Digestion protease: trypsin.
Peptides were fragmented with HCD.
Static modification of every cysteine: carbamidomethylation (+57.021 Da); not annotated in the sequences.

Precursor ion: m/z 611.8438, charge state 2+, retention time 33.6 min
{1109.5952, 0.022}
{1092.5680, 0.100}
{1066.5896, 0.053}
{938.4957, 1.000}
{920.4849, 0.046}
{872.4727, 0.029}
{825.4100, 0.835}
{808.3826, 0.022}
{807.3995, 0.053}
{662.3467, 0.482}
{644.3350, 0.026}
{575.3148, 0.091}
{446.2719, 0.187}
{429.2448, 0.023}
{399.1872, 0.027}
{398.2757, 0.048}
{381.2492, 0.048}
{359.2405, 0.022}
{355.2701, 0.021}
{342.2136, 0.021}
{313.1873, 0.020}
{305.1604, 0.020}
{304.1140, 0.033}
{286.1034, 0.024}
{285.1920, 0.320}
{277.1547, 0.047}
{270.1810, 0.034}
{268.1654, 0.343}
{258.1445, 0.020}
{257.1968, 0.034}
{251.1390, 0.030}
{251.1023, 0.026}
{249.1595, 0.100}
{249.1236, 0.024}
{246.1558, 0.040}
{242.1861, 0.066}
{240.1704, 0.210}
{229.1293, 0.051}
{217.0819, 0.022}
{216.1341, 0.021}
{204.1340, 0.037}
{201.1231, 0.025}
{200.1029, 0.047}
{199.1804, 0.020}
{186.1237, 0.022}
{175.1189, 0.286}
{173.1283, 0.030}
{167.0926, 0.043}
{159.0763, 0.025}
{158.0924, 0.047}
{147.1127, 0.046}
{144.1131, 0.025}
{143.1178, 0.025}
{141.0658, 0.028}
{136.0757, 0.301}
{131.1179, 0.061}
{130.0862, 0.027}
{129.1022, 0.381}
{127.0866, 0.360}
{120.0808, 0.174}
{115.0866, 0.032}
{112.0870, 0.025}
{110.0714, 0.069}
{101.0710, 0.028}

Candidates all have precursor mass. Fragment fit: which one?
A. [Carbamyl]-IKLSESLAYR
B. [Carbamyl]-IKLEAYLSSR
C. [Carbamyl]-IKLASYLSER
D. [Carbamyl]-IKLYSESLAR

D, i.e. [Carbamyl]-IKLYSESLAR. Count the b and y ions that match: 6 for A, 6 for B, 6 for C and 11 for D.

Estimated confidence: confident, 99%
Marked peaks:
112.0870,R-NH3 immonium
129.1022,a1
136.0757,Y immonium
158.0924,y1-NH3
173.1283,internal SL-CO
175.1189,y1
201.1231,internal SL
217.0819,internal SE
229.1293,y2-NH3
242.1861,internal KL
246.1558,y2
249.1595,internal LY-CO
251.1023,internal YS
257.1968,a2
268.1654,b2-NH3
277.1547,internal LY
285.1920,b2
286.1034,internal SES-H2O
304.1140,internal SES
342.2136,y3-NH3
359.2405,y3
381.2492,b3-NH3
398.2757,b3
429.2448,y4-NH3
446.2719,y4
575.3148,y5
644.3350,y6-H2O
662.3467,y6
807.3995,y7-H2O
808.3826,y7-NH3
825.4100,y7
920.4849,y8-H2O
938.4957,y8
1066.5896,y9